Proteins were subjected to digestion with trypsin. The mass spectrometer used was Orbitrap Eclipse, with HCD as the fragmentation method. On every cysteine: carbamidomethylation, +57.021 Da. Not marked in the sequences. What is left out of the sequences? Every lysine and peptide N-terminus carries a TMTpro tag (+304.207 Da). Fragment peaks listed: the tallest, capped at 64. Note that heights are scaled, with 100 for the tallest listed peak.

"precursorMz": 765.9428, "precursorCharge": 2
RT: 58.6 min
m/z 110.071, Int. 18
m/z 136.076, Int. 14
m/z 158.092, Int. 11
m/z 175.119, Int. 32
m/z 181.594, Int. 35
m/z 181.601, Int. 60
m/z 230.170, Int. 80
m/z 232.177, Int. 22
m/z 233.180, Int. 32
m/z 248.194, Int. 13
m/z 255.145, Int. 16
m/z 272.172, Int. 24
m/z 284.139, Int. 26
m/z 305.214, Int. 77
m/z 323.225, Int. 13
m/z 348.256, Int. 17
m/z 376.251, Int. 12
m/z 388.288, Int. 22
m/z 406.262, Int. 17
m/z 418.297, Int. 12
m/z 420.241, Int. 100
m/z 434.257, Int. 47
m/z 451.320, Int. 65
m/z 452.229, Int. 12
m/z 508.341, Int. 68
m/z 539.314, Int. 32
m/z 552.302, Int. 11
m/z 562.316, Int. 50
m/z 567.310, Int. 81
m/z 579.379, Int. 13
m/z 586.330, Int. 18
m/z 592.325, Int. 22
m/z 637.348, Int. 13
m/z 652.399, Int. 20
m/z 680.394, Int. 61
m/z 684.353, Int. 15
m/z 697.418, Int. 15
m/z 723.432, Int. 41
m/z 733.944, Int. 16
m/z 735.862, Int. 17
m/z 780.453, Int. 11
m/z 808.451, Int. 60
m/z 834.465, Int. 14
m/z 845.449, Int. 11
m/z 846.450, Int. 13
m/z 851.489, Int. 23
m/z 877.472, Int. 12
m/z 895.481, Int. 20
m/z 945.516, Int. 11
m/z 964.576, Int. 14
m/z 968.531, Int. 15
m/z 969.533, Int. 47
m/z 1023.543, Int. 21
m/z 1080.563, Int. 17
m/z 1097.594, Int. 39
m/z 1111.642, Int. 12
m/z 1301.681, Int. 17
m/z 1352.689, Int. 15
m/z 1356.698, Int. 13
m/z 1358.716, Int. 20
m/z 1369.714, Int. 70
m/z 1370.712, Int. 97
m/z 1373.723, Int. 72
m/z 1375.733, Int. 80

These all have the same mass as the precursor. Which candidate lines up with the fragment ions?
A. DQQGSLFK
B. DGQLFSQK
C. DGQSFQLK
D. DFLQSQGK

(D)

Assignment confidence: 99%
Explained peaks: 451.320 y1+ +K, 508.341 y2+ +G, 723.432 y4+ +SQ, 851.489 y5+ +Q, 964.576 y6+ +L, 1111.642 y7+ +F, 420.241 b1+ +D, 567.310 b2+ +F, 680.394 b3+ +L, 808.451 b4+ +Q, 895.481 b5+ +S, 1023.543 b6+ +Q, 1080.563 b7+ +G, 834.465 y5-NH3+, 877.472 b5-H2O+, 539.314 a2+, 652.399 a3+, 780.453 a4+, 305.214 intact tag